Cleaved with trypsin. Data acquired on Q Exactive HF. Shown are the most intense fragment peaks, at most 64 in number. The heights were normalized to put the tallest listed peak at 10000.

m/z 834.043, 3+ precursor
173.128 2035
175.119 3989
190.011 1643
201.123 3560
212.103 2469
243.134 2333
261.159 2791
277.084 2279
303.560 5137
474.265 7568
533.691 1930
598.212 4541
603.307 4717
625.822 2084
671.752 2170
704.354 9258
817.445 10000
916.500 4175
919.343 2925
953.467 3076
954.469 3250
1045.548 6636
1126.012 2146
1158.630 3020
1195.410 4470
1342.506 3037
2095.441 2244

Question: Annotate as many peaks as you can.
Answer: 175.119 -> y1 +R, 474.265 -> y4 +GLE, 603.307 -> y5 +E, 704.354 -> y6 +T, 817.445 -> y7 +L, 916.500 -> y8 +V, 1045.548 -> y9 +E, 1158.630 -> y10 +L, 212.103 -> b2 +NP, 919.343 -> b8, 1195.410 -> b10 +M[Oxidation]E, 1342.506 -> b11 +F, 243.134 -> LE internal, 261.159 -> FL internal, 277.084 -> M[Oxidation]E internal

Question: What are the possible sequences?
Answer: NPEGDENYM[Oxidation]EFLEVLTEGLER (high)

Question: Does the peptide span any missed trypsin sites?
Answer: No missed cleavages.

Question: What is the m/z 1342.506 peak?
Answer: m/z 1342.506 = b11; the first 11 residues (NPEGDENYMEF), charge 1+.

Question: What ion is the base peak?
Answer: m/z 817.445 is y7: the last 7 residues (LTEGLER), charge 1+.

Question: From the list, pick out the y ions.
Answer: y1, y4, y5, y6, y7, y8, y9 and y10.